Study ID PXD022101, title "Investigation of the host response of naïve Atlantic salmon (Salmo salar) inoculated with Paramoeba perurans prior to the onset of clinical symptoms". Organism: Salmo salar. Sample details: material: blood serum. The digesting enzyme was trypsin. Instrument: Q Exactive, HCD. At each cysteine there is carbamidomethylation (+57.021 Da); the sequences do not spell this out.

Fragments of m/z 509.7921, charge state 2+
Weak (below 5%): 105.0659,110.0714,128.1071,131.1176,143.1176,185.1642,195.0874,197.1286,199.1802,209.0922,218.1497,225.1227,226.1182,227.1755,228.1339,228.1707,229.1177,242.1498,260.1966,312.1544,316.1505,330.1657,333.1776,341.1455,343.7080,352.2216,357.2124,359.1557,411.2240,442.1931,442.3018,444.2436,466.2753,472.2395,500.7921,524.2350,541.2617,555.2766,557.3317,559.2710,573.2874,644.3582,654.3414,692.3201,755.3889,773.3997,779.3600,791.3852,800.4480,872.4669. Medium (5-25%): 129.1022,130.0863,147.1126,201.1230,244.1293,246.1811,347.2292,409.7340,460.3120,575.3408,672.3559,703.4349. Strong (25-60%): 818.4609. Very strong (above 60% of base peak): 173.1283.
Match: SIDKDLTVK
Chance of being right: 99%
Modifications: none; Chemical formula: C44H79N11O16; Calculated monoisotopic mass: 1017.5706 Da; Error: -1.0 ppm; Cleavages seen: 8 of 8
Ions assigned: 173.1283 [a2], 818.4609 [y7], 147.1126 [y1], 129.1022 [y1-H2O], 130.0863 [y1-NH3], 201.1230 [b2], 409.7340 [y7++], 703.4349 [y6], 575.3408 [y5], 246.1811 [y2], 244.1293 [int. DK], 460.3120 [y4], 347.2292 [y3], 672.3559 [b6], 559.2710 [b5], 466.2753 [y8++], 359.1557 [int. DKD], 654.3414 [b6-H2O], 773.3997 [b7], 800.4480 [y7-H2O], 316.1505 [b3], 755.3889 [b7-H2O], 500.7921 [precursor-H2O++], 557.3317 [y5-H2O], 352.2216 [y6++], 444.2436 [b4], 541.2617 [b5-H2O], 312.1544 [int. DLT-H2O], 472.2395 [int. IDKD], 644.3582 [a6], 229.1177 [int. ID], 330.1657 [int. DLT], 343.7080 [y6-NH3++], 357.2124 [int. IDK], 442.3018 [y4-H2O], 872.4669 [b8], 228.1707 [y2-H2O]